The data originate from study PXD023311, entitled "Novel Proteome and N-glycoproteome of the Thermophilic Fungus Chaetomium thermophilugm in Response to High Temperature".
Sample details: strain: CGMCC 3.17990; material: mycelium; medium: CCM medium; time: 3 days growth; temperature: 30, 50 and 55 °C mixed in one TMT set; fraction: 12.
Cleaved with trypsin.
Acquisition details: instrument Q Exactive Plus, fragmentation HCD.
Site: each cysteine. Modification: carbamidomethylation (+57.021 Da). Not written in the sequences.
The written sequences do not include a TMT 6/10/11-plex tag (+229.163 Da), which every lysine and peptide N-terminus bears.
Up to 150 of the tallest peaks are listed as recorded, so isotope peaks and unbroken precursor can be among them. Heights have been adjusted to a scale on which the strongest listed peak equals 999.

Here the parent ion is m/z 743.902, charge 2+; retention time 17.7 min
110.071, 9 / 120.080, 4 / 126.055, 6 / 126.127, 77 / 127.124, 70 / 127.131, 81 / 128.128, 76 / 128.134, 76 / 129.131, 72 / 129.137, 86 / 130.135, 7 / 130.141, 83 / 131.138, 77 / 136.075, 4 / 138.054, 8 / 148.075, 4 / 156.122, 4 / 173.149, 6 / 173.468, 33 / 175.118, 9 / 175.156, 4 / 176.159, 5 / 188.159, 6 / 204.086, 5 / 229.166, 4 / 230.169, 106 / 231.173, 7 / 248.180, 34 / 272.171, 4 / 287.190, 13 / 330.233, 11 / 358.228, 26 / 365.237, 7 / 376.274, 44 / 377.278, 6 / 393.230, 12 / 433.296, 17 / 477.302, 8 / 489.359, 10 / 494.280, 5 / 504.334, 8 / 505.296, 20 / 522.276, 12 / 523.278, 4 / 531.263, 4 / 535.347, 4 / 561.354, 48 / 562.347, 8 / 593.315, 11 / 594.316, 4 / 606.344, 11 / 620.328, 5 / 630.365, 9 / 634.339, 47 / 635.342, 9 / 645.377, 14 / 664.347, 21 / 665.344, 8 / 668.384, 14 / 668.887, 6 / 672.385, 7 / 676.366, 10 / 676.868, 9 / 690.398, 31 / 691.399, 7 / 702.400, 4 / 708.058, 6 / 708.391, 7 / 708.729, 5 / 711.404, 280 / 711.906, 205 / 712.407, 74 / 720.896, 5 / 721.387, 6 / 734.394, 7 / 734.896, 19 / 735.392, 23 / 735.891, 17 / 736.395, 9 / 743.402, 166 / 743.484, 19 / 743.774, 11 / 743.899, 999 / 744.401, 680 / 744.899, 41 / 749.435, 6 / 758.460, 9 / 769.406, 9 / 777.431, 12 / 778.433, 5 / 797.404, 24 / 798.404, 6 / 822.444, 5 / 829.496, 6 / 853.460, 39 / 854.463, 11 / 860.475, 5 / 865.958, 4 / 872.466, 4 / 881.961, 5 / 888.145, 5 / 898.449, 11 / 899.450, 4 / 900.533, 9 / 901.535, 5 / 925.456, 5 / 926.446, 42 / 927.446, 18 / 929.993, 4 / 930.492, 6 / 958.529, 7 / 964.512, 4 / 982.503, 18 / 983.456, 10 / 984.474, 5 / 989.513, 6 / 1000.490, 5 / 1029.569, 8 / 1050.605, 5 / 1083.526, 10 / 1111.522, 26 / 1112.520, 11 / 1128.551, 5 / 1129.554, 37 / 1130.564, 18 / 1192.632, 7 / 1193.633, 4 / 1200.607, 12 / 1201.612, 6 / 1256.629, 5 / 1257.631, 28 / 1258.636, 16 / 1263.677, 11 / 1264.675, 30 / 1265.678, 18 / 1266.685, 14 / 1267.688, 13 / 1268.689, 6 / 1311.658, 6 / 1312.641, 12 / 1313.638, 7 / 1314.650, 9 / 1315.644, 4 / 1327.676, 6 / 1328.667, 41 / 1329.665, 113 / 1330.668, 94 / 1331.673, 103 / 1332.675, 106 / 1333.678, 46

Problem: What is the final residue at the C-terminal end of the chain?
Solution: Lysine, K.

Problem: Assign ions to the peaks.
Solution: y1 376.274 | y2 504.334 | y3 561.354 | y4 690.398 | y5 853.460 | y6 982.503 | y8 1200.607 | b1 287.190 | b2 358.228 | b3 505.296 | b4 634.339 | b5 797.404 | b6 926.446 | b7 983.456 | b8 1111.522 | y4-18 672.385 | a2 330.233 | a3 477.302 | a4 606.344 | a5 769.406 | a6 898.449 | a8 1083.526 | p-18^2 734.896 | p-17^2 735.392 | p^2 743.899 | Imm-F 120.080 | Imm-Y 136.075 | cleaved tag 230.169 | tag reporter 126.127 | tag reporter 127.124 | tag reporter 127.131 | tag reporter 128.128 | tag reporter 128.134 | tag reporter 129.131 | tag reporter 129.137 | tag reporter 130.135 | tag reporter 130.141 | tag reporter 131.138 | cleaved tag iso1 231.173 | y1 iso1 377.278 | b4 iso1 635.342 | y4 iso1 691.399 | p-17^2 iso1 735.891 | p-17^2 iso2 736.395 | p^2 iso1 744.401 | p^2 iso2 744.899 | b5 iso1 798.404 | y5 iso1 854.463 | a6 iso1 899.450 | b6 iso1 927.446 | b8 iso1 1112.520 | y8 iso1 1201.612

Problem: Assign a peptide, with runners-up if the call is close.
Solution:
- GAFEYQ[Deamidated]GQK (99%)